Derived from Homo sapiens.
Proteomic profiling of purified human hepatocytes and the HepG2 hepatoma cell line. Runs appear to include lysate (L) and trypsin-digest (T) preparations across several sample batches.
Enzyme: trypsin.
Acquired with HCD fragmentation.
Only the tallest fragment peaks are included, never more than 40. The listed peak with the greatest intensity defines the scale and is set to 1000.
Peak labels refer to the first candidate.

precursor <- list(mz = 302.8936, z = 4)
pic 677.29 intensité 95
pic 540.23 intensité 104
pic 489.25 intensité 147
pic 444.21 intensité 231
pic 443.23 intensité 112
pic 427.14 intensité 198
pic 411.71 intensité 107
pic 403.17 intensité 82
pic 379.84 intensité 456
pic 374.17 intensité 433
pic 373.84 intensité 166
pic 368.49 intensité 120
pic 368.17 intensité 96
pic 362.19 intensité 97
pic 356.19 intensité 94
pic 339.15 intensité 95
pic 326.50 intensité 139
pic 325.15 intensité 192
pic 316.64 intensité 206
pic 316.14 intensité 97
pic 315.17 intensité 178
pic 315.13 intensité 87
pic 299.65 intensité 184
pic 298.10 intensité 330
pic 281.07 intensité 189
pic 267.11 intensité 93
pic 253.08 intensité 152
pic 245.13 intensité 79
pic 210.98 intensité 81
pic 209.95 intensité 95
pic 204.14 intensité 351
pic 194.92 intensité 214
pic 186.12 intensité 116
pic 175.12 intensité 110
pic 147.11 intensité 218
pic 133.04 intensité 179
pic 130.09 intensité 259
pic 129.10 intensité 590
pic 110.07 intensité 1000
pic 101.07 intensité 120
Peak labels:
- 147.11: y1+ +K
- 204.14: y2+ +G
- 299.65: y5++ +HQE
- 356.19: y6++ +L
- 489.25: y8++ +HQ[+0.9840]
- 326.50: y8+++
- 379.84: y9+++ +C[+57.0215]
- 129.10: y1-H2O+
- 130.09: y1-NH3+
- 186.12: y2-H2O+
- 315.17: y3-H2O+
- 443.23: y4-H2O+
- 444.21: y4-NH3+
- 411.71: y7-H2O++
- 267.11: int. HQ[+0.9840]
- 298.10: int. C[+57.0215]H
- 315.13: int. QEG
- 427.14: int. C[+57.0215]HQ[+0.9840]
- 540.23: int. C[+57.0215]HQ[+0.9840]L
- 101.07: immonium Q
- 110.07: immonium H
- 133.04: immonium C(cam)
Rank 1: AC[+57.0215]HQ[+0.9840]LHQEGK, probability 99%
PTMs: carbamidomethylation on C2 and deamidation on Q4 | Formula: C49H77N17O17S | Precursor error: +4.0 ppm | Cleavages seen: 6 of 9 | Precursor neutral mass: 1207.545 Da | Order not shown by the fragments: H3-Q4, H6-E8